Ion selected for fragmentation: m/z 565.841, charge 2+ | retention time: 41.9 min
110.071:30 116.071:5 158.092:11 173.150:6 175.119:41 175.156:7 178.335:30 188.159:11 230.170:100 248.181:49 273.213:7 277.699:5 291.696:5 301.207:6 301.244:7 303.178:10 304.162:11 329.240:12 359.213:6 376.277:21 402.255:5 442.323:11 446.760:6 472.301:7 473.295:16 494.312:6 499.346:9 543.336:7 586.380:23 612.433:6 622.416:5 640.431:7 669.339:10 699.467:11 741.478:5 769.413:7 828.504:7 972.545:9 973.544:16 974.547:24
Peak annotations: 158.092 y1-NH3 | 175.119 y1 | 230.170 whole tag | 273.213 a1 | 301.207 b1 | 303.178 y2 | 402.255 b2 | 473.295 b3 | 586.380 b4 | 699.467 b5 | 828.504 b6
Possible peptides: {"[TMT6plex]-ATALIEQR": "99%"}
Mods: a TMT 6/10/11-plex tag on the N-terminus
Elemental formula: C46[13C]4H88N13[15N]O15
Explained intensity: 41%
Backbone bonds with an ion: 7 of 7
Protein: Ankyrin repeat domain-containing protein 2 (ANKRD2, Q9GZV1)
Position in protein: 41-48
Measured neutral mass: 1129.667 Da
Stretches of unproven order: none

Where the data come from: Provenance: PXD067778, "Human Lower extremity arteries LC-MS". Species: Homo sapiens. Sample conditions: material: lower extremity artery. Cleaved with trypsin. MS/MS on TripleTOF 5600, fragmentation by HCD.